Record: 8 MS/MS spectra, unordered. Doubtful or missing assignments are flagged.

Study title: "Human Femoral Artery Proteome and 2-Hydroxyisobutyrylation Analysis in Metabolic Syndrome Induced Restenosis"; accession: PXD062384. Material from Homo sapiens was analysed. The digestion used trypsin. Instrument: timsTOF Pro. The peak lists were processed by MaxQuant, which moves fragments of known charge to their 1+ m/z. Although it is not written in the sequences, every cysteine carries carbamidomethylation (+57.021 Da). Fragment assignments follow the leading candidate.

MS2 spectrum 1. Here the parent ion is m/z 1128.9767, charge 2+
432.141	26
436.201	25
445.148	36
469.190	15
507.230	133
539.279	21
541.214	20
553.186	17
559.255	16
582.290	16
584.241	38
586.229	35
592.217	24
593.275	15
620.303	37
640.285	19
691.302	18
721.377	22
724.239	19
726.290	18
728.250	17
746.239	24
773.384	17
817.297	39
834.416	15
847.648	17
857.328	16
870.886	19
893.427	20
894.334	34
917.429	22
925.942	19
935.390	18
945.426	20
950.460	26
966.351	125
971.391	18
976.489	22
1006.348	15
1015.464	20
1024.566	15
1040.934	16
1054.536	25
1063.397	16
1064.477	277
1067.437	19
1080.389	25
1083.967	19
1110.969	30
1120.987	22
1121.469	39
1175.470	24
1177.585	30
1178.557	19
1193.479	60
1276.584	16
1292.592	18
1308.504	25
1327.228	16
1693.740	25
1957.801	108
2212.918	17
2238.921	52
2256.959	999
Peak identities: y3 at 436.20, y4 at 507.23, y6 at 721.38, y10 at 1064.48, y11 at 1177.59, y16++ at 870.89, y18 at 1957.80, b9 at 966.35, b10 at 1080.39, b11 at 1193.48, b12 at 1308.50, b6-H2O at 586.23, b8-H2O at 817.30, b11-H2O at 1175.47, precursor at 2256.96
Proposed sequence: EGICGSCAMNIN(+0.98)GGNTLACTR
Probability: 70%
Lower-ranked matches: EGICGSCAMNINGGN(+0.98)TLACTR (15%)
The site of the modification is ambiguous.

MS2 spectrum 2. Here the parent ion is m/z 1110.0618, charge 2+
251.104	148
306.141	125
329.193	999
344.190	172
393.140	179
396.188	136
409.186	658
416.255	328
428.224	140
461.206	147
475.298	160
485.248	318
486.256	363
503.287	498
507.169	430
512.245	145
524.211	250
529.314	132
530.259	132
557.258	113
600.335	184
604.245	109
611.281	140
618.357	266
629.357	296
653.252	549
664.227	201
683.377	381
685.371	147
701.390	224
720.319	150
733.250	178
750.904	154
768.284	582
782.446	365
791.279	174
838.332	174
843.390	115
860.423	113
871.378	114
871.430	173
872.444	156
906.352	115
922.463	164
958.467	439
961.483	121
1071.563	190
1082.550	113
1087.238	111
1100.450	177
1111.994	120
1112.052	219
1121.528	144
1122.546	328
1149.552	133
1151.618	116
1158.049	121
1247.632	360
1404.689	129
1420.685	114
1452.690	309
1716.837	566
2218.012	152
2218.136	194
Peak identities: y3 at 329.19, y5 at 529.31, y8 at 922.46, y11 at 1247.63, y16 at 1716.84, b3 at 416.26, b4 at 503.29, b5 at 600.34, b6 at 701.39, b6-H2O at 683.38, b7-H2O at 782.45
Proposed sequence: (+26.02)-IIYSPTVGDPIDEYTTVPGR
Probability: 40%

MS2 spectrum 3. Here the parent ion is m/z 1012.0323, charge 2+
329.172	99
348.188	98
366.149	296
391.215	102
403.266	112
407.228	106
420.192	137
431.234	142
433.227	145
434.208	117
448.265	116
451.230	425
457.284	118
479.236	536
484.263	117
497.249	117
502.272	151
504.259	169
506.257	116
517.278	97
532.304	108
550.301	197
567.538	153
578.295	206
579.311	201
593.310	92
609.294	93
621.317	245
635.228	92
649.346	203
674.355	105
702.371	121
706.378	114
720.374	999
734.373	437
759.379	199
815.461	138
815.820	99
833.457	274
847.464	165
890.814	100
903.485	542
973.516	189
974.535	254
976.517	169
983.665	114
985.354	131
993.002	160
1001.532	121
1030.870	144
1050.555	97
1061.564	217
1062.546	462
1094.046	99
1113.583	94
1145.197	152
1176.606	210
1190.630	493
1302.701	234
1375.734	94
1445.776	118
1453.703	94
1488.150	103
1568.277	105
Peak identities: y6 at 734.37, y7 at 847.46, y10 at 1062.55, y14 at 1445.78, b3 at 366.15, b4 at 479.24, b5 at 578.30, b6 at 649.35, b7 at 720.37, b8 at 833.46, b12 at 1176.61, b7-H2O at 702.37, b8-H2O at 815.46, int(SMLV) at 431.23
Proposed sequence: FSMLVAAIQSAGLTETLN(+0.98)R
Probability: 55%
Lower-ranked matches: FSMLVAAIQSAGLTETLNR isolated at M+1 (25%); FSMLVAAIQ(+0.98)SAGLTETLNR (5%)

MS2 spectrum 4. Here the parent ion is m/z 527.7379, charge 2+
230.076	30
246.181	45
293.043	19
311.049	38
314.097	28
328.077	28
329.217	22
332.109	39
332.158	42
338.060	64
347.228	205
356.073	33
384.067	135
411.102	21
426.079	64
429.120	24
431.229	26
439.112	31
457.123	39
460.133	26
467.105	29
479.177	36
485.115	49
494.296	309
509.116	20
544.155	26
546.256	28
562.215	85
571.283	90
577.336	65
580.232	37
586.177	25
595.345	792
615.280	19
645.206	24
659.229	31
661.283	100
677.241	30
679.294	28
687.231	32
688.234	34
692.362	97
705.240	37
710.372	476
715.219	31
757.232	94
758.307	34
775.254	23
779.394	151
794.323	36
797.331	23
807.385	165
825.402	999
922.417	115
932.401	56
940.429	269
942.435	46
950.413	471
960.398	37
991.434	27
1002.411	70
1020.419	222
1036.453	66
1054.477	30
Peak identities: y2 at 246.18, y3 at 347.23, y4 at 494.30, y5 at 595.35, y6 at 710.37, y7 at 825.40, y8 at 940.43, b2 at 230.08, b4 at 460.13, y3-H2O at 329.22, y5-H2O at 577.34, y6-H2O at 692.36, y7-H2O at 807.39, y8-H2O at 922.42, b3-NH3 at 328.08, b5-NH3 at 544.16, int(N(+0.98)DT-H2O) at 314.10, int(N(+0.98)DT) at 332.11, int(N(+0.98)DTF) at 479.18
Proposed sequence: NDN(+0.98)DTFTVK
Probability: 99%

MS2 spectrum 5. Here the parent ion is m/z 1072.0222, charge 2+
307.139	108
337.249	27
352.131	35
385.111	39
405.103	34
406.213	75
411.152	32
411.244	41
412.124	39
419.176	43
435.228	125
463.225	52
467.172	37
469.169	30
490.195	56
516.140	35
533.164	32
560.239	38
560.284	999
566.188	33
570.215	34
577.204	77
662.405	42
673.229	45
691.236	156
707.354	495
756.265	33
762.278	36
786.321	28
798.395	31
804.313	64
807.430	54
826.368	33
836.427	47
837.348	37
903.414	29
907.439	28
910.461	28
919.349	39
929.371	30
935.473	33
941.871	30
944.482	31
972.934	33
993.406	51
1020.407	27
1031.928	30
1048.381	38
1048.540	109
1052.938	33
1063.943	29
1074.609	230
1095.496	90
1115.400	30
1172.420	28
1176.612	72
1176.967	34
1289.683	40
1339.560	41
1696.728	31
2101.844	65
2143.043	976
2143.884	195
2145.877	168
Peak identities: y3 at 435.23, y5 at 662.41, y9 at 1048.54, y10 at 1176.61, y11 at 1289.68, b9 at 1095.50, precursor at 2143.04
Proposed sequence: ETSEMYLIQPDSSVKPYR
Probability: 45%

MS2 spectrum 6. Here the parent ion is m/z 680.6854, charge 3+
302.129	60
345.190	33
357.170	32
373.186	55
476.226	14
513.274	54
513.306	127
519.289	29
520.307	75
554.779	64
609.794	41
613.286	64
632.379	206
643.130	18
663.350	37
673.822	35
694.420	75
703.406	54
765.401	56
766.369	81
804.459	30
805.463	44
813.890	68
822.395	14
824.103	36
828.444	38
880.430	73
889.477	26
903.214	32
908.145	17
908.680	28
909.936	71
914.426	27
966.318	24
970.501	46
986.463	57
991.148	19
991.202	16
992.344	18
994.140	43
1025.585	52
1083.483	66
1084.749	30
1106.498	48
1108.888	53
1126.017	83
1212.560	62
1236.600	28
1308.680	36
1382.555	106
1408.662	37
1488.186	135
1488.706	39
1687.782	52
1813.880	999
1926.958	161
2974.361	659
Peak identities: y5 at 519.29, y6 at 632.38, y7 at 703.41, y8 at 804.46, y16++ at 822.40, y18 at 1813.88, y19 at 1926.96, b9 at 889.48, b12 at 1236.60, b14 at 1408.66, y16-NH3++ at 813.89, int(PGAF) at 373.19
Proposed sequence: IIGLDQVAGMSETALPGAFK with a sodium ion in place of a proton (+21.982 Da); the site is not settled
Probability: 40%

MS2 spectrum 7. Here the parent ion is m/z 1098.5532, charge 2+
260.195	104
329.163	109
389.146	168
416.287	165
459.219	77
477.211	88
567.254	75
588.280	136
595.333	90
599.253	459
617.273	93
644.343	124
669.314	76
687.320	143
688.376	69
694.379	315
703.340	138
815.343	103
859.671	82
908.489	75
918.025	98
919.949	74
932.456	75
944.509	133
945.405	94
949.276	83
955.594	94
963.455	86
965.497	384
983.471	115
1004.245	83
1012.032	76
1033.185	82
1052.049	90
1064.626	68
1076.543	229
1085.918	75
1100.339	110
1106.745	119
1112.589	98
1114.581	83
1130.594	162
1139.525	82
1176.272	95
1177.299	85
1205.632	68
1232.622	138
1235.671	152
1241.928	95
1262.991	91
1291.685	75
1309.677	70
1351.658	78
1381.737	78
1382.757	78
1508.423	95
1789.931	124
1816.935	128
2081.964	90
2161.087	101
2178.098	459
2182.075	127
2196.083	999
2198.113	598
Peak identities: y2 at 260.20, y4 at 416.29, y6 at 694.38, y9 at 965.50, y12 at 1381.74, b3 at 389.15, b6 at 687.32, y16-H2O at 1789.93, b5-NH3 at 599.25, b6-H2O at 669.31, b8-NH3 at 945.41
Proposed sequence: QMEQVAQFLK(+27.99)AAEDYGVIK
Probability: 40%

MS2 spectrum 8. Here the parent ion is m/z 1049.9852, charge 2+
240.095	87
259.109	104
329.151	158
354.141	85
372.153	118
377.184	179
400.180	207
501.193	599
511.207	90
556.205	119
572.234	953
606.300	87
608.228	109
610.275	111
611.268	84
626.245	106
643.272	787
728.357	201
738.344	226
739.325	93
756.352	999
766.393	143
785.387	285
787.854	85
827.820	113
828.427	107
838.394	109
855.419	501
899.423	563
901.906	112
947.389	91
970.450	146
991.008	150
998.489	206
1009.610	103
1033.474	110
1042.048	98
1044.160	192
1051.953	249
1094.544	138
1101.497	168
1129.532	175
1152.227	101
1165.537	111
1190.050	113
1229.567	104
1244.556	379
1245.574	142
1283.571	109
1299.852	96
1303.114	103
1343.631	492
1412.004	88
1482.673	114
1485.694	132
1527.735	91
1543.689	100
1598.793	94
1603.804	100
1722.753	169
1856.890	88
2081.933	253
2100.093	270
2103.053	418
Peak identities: y7 at 785.39, y8 at 899.42, y9 at 998.49, y10 at 1129.53, y11 at 1244.56, y12 at 1343.63, y14 at 1527.74, y15 at 1598.79, b3 at 372.15, b4 at 501.19, b5 at 572.23, b6 at 643.27, b7 at 756.35, b8 at 855.42, b9 at 970.45, b10 at 1101.50, b3-H2O at 354.14, b6-NH3 at 626.25, b7-H2O at 738.34, b7-NH3 at 739.33, b8-NH3 at 838.39, a7 at 728.36
Proposed sequence: DQQEAALVDMVNDGVED(-18.01)LR
Probability: 35%
Lower-ranked matches: DQQEAALVDMVND(-18.01)GVEDLR (35%); DQQEAALVDMVNDGVE(-18.01)DLR (20%)
The site of the modification is ambiguous.